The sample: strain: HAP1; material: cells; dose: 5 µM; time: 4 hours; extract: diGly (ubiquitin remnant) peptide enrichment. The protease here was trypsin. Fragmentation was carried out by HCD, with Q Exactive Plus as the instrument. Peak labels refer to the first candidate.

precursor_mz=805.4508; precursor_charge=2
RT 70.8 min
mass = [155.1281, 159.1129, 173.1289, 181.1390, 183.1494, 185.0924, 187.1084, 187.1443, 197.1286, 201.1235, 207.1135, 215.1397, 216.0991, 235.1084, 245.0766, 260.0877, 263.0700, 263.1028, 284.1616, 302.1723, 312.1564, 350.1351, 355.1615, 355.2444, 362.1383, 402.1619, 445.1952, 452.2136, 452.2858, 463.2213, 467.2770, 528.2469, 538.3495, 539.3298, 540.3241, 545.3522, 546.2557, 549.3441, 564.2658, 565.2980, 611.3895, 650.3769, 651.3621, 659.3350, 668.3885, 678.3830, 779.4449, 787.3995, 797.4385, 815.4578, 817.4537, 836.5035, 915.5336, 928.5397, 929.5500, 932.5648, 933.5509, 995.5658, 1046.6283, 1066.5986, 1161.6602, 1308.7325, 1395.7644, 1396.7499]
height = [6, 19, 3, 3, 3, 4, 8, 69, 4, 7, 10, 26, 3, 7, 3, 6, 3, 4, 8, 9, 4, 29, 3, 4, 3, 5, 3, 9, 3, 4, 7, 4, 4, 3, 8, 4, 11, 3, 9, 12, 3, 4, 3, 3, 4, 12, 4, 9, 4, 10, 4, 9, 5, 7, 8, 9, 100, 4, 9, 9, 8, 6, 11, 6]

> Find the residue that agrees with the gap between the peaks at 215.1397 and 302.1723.
The gap comes to 87.0326. The residue that fits is serine (S), residue mass 87.0320.

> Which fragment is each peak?
ion	m/z
y1	155.13
internal-IS-CO	173.13
a2	187.14
b2-H2O	197.13
internal-IS	201.12
internal-SF-CO	207.11
b2	215.14
internal-SF	235.11
internal-FD	263.10
b3-H2O	284.16
b3	302.17
internal-SFD	350.14
internal-PQE	355.16
internal-PPQE	452.21
internal-ISFD	463.22
y8 2+	467.28
b5-H2O	546.26
b5	564.27
internal-PPQEI	565.30
y5	611.39
b6-H2O	659.34
internal-PPQEIL	678.38
y7	836.50
y8-H2O	915.53
y8	933.55
y9	1046.63
y10	1161.66
y11	1308.73
y12	1395.76

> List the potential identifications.
TISFDIPPQEILTK[Label:13C(6)15N(2)]
Conf.: 0.99

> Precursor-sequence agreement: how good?
The m/z calculates to 805.4500, so the error is +1.0 ppm.

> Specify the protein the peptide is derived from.
Stomatin (STOM, P27105), residues 98 to 111.

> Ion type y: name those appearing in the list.
y1, y5, y7, y8, y9, y10, y11 and y12.